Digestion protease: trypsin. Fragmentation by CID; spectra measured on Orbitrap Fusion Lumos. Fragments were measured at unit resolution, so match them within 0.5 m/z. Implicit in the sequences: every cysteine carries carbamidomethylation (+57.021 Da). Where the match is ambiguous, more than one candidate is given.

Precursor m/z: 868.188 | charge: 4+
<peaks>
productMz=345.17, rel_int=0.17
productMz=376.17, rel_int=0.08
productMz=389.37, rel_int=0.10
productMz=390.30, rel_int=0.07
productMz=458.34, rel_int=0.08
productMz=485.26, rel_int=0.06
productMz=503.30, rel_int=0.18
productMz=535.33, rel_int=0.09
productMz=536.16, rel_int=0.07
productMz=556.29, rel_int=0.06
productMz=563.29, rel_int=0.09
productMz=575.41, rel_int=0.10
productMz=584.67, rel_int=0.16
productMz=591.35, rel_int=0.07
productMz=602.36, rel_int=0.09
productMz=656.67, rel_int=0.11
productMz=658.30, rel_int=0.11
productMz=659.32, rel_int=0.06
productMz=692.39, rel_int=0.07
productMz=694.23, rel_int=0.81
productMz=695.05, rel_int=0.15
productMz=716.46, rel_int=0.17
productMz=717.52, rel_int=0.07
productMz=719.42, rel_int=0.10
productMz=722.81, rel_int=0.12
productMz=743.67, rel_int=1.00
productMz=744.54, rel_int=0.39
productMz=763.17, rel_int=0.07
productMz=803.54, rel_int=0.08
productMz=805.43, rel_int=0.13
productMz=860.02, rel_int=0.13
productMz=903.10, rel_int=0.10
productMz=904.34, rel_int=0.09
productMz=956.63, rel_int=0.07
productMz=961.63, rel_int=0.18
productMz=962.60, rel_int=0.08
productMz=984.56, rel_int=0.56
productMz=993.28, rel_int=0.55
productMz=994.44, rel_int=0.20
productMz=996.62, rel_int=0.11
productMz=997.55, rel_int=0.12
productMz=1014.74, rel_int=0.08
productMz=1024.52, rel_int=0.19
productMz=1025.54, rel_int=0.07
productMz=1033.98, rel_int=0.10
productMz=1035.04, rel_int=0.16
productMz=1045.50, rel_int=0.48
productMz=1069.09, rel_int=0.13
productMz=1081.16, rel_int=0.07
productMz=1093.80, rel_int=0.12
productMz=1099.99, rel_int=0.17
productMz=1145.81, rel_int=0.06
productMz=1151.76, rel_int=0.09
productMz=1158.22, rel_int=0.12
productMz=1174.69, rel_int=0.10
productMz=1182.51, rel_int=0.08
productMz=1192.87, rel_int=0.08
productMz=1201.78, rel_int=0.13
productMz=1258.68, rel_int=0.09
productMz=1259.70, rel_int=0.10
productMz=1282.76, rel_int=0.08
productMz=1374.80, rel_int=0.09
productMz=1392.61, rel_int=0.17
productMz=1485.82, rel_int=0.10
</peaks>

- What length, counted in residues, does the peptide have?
  Residues: 31.

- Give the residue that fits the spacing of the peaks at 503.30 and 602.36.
  Delta = 99.06; match: valine (V) (residue mass 99.07).

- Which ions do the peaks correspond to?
  y3 +TLR 389.37
y4 +N 503.30
y5 +V 602.36
y6 +N 716.46
y7 +S 803.54
y9 +GT 961.63
y11²⁺ +GY 591.35
y12 +T 1282.76
y15²⁺ +MPV 805.43
y18²⁺ +PYD 993.28
y21²⁺ +FAV 1151.76
y23²⁺ +DV 1258.68
b9²⁺ 535.33
b11²⁺ +VF 658.30
b12²⁺ +A 694.23
b13 +V 1485.82
b13²⁺ 743.67
b17²⁺ 996.62
b18²⁺ +P 1045.50
y4-H2O 485.26
y20-H2O²⁺ 1069.09
y6 iso1 717.52
y9 iso1 962.60

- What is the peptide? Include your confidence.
  RVVHYADLDVFAVPYDMPVTGYGTSNVNTLR
Probability: 0.99

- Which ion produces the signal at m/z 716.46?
  Peak at m/z 716.46, assigned y6: the last 6 residues (NVNTLR), charge 1+.

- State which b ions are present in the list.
  b9, b11, b12, b13, b17 and b18.

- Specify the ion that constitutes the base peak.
  The ion at m/z 743.67 is b13²⁺, corresponding to the first 13 residues (RVVHYADLDVFAV), charge 2+.